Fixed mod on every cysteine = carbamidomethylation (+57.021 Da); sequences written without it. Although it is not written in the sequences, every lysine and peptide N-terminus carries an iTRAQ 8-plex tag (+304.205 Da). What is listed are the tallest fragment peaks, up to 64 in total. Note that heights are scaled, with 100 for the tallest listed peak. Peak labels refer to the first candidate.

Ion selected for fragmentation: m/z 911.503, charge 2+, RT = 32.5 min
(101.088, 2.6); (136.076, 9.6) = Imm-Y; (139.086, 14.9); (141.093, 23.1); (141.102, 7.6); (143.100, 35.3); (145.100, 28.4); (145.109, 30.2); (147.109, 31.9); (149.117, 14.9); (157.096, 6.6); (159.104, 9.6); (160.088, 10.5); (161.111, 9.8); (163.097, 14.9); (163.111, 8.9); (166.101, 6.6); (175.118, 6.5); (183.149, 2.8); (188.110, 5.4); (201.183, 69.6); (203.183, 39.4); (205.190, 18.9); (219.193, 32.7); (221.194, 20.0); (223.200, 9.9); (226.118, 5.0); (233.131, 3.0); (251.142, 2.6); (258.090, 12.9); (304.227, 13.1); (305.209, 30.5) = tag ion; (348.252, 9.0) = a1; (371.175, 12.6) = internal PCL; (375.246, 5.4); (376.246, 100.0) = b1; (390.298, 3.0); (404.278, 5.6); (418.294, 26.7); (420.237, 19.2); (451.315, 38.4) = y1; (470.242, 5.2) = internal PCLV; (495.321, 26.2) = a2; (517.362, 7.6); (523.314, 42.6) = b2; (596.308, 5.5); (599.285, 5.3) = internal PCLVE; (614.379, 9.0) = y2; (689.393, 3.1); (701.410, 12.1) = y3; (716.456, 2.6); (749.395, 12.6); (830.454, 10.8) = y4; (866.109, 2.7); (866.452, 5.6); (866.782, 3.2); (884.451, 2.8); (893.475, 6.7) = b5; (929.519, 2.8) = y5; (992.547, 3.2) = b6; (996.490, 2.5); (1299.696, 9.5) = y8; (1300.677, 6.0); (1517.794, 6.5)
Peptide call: AFPCLVESYK
Estimated confidence: 99%
Not ruled out: none found
Molecular formula: C70[13C]14H132N18[15N]2O22S
Calculated monoisotopic mass: 1820.9956 Da
Share of listed intensity explained: 35%
Protein match: Uncharacterized protein (MAE_31560, B0JLF4)
Location: 108-117
Protein's organism: Microcystis aeruginosa

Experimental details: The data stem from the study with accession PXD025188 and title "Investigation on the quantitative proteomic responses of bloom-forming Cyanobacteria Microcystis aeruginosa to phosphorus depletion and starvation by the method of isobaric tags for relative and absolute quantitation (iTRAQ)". Organism(s): Microcystis aeruginosa. Sample conditions: strain: FACHB-905; material: cells; medium: BG-11 with varied phosphorus; time: 7 days; mixed conditions: phosphorus 5.4 mg/L (2 replicates), 0.054 mg/L (3 replicates), 0 mg/L (3 replicates); fraction: SCX fraction 6. Protease used: trypsin. Mass spectrometer Q Exactive HF, fragmentation HCD.